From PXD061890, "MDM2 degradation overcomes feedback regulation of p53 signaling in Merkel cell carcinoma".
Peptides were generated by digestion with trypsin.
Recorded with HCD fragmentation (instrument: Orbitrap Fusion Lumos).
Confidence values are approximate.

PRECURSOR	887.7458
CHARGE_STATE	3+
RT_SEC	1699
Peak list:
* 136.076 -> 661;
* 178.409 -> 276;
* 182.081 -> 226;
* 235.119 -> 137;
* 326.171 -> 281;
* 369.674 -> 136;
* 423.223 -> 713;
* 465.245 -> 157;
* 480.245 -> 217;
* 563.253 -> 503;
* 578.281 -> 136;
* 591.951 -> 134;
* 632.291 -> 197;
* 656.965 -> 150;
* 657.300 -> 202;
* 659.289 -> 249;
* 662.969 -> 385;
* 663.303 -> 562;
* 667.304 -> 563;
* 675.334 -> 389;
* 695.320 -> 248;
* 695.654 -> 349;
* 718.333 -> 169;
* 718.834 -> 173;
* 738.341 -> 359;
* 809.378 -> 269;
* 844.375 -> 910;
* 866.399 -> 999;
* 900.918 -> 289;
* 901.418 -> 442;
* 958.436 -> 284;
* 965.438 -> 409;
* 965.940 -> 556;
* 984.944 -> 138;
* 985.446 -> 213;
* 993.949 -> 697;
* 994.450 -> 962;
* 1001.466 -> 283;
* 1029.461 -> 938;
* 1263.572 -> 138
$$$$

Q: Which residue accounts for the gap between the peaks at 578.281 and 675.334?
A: Observed difference: 97.053. Matching residue: proline (P). Residue mass: 97.053.

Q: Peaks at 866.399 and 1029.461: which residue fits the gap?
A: They sit 163.062 apart, and that matches tyrosine (Y) (residue mass 163.063).

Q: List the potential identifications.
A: (tmtpro)-C(cam)SDAAGYPHATHDLEGPPLDAY (99%)

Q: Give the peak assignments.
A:
866.399	b6+
994.450	b16++ isotope
1029.461	b7+
844.375	b13++
423.223	internal-PPLD
993.949	b16++
136.076	immonium Y
667.304	b3+
965.940	b15++ isotope
901.418	b14++ isotope
965.438	b15++
675.334	y6+
738.341	b4+
900.918	b14++
1001.466	a7+
326.171	internal-PLD
809.378	b5+
659.289	internal-PHATHD
182.081	y1+
985.446	b16-H2O++ isotope
632.291	b9++
718.834	b11++ isotope
718.333	b11++
465.245	b1+
984.944	b16-H2O++
1263.572	b9+
235.119	internal-PH
578.281	y5+

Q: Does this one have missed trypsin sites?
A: Missed sites: 0.

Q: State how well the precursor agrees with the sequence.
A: Using the theoretical m/z of 887.7452, one obtains an error of +0.7 ppm.

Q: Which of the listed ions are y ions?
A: y1, y5 and y6.